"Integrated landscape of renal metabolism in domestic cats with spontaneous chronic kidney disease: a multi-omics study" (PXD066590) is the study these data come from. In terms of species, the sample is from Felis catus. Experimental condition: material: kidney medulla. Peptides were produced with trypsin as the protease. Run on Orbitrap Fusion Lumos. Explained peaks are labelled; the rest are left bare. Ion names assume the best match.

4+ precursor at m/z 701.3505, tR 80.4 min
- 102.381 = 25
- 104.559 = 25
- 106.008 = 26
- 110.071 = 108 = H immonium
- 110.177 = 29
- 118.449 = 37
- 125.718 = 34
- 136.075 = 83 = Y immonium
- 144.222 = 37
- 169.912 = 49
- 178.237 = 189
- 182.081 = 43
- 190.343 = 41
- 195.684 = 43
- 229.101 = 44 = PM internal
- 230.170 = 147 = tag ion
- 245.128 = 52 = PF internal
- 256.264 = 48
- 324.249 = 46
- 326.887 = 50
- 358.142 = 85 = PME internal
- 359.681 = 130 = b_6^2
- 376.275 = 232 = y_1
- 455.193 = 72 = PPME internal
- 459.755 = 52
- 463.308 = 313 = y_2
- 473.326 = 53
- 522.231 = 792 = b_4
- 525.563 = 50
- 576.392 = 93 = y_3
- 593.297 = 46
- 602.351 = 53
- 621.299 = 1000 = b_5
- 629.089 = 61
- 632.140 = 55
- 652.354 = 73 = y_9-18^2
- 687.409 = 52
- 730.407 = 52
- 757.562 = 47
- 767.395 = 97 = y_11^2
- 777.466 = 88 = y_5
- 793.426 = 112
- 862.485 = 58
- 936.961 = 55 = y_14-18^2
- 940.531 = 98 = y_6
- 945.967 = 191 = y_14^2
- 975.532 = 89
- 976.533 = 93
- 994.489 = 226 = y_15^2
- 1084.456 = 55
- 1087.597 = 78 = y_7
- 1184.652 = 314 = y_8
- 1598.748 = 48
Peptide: RSYDVPPPPMEPDHPFYSNISK(+229.16) (firm)
Mods: a TMT 6/10/11-plex tag on K22
Elemental formula: C125[13C]4H189N30[15N]O37S
Precursor mass error: +1.5 ppm
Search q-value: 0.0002
Source protein: Phosphoglycerate mutase (PGAM1, A0ABI7Y6N8)
Protein positions: 195-216
Protein's organism: Felis catus
Neutral mass: 2801.373 Da
Residues the ladder does not order: R1-D4, P9-E11, P12-H14, S18-N19